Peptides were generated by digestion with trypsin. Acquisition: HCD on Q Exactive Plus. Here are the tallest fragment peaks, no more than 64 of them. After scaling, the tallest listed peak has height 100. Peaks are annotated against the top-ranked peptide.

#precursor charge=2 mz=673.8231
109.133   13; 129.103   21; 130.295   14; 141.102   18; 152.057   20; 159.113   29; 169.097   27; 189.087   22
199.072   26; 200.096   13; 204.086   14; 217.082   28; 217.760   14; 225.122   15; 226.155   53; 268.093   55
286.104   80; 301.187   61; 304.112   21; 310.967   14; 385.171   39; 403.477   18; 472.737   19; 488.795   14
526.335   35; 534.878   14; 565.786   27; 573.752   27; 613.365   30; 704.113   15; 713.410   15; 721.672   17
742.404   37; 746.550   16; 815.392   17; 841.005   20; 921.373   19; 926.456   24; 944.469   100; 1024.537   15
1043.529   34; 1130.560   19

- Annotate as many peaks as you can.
  y3 +PGK at 301.187, y5 +PK at 526.335, y6 +S at 613.365, y7 +E at 742.404, y9 +SD at 944.469, y9 2+ at 472.737, y10 +V at 1043.529, y11 +S at 1130.560, y11 2+ at 565.786, b2 +DT at 217.082, b3 +S at 304.112, y1-H2O at 129.103, y9-H2O at 926.456, b2-H2O at 199.072, b3-H2O at 286.104, b4-H2O at 385.171, a2 at 189.087, int(PK) at 226.155

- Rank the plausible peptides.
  {"DTSVSDESPKPGK": 0.99}